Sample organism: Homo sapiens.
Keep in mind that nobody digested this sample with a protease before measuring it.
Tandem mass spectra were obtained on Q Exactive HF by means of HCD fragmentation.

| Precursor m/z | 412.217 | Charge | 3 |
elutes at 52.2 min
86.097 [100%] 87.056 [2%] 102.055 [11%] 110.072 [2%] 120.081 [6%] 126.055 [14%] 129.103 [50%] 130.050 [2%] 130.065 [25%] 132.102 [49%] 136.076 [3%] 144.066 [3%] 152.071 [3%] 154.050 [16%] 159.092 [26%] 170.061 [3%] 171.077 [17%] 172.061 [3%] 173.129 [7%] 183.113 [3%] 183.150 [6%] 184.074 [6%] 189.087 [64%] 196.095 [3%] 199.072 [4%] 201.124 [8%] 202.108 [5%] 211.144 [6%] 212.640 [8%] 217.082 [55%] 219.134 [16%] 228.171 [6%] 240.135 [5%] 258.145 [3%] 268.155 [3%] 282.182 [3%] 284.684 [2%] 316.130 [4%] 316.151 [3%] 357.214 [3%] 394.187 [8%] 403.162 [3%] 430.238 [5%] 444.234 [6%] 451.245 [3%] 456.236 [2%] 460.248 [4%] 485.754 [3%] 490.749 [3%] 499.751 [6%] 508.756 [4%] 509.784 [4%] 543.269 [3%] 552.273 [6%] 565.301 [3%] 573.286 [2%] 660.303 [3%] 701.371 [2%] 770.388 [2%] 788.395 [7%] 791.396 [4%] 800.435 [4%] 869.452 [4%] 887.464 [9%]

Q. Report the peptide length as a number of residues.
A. Number of residues: 10.

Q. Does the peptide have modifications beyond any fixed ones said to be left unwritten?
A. No.

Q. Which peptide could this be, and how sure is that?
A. SEVKEKWESL 0.99

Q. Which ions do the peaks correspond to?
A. 86.10 -> immonium L/I; 102.06 -> immonium E; 132.10 -> y1; 159.09 -> immonium W; 189.09 -> a2; 199.07 -> b2-H2O; 201.12 -> y2-H2O; 217.08 -> b2; 219.13 -> y2; 228.17 -> VK internal; 240.14 -> KE-H2O internal; 258.15 -> KE internal; 316.13 -> WE internal; 316.15 -> b3; 357.21 -> EVK internal; 403.16 -> WES internal; 444.23 -> b7 2+; 451.25 -> y7-H2O 2+; 460.25 -> y7 2+; 499.75 -> b8-H2O 2+; 508.76 -> b8 2+; 509.78 -> y8 2+; 543.27 -> b9-H2O 2+; 552.27 -> b9 2+; 565.30 -> y9-H2O 2+; 573.29 -> b5; 791.40 -> y6; 869.45 -> b7-H2O; 887.46 -> b7

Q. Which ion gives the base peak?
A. m/z 86.097 corresponds to immonium L/I, i.e. the immonium ion of leucine or isoleucine.

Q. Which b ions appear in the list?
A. b2, b3, b5, b7, b8 and b9.

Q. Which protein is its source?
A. Utrophin (UTRN, P46939), residues 2666 to 2675.